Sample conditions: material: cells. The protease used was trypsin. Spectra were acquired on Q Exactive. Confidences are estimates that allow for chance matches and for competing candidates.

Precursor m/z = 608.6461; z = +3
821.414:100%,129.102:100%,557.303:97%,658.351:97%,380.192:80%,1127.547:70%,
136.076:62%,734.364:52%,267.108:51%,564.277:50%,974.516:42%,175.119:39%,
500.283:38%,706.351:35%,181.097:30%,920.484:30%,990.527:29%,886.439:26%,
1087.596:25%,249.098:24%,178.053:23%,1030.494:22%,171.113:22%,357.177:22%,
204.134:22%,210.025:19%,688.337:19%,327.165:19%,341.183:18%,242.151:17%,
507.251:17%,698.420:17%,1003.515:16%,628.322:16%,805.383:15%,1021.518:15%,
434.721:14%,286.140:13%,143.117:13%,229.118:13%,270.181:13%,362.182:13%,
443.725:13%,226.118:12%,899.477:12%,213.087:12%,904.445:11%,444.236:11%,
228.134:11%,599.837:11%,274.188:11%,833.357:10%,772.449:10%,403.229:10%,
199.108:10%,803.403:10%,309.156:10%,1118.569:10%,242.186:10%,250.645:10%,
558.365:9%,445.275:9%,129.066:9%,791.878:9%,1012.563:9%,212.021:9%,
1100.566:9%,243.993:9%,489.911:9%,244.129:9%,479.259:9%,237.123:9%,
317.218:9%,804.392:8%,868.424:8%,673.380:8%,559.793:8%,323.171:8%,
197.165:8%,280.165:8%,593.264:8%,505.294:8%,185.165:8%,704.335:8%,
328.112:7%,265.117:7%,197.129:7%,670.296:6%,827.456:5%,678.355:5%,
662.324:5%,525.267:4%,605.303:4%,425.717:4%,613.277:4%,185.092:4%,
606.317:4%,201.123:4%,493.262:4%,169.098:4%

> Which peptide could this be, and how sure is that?
1. EHIPAGTPTVYTGPLDR (confidence 99%)

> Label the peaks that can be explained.
129.066 (AG internal), 136.076 (imm. Y), 169.098 (PA internal), 171.113 (TP-CO internal), 175.119 (y1+), 181.097 (TP-H2O internal), 199.108 (TP internal), 201.123 (TV internal), 226.118 (PAG internal), 229.118 (LD internal), 237.123 (YT-CO internal), 249.098 (b2-H2O+), 250.645 (y4++), 265.117 (YT internal), 267.108 (b2+), 327.165 (PAGT internal), 357.177 (GTPT internal), 362.182 (b3-H2O+), 380.192 (b3+), 403.229 (y3+), 443.725 (b9-H2O++), 493.262 (b10-H2O++), 500.283 (y4+), 525.267 (PAGTPT internal), 557.303 (y5+), 559.793 (y10++), 605.303 (b6+), 658.351 (y6+), 678.355 (a7+), 688.337 (b7-H2O+), 706.351 (b7+), 803.403 (b8+), 804.392 (y7-NH3+), 821.414 (y7+), 886.439 (b9-H2O+), 904.445 (b9+), 920.484 (y8+), 1003.515 (b10+), 1100.566 (y10-H2O+)
Looks chimeric with: KLSDVDLGALGK, charge 2, m/z 608.35; its peaks: 204.134 (y2+), 242.186 (b2+), 317.218 (y3+), 445.275 (y5+), 772.449 (y8+), 899.477 (b9+), 974.516 (y10+), 1012.563 (b10+), 1087.596 (y11+)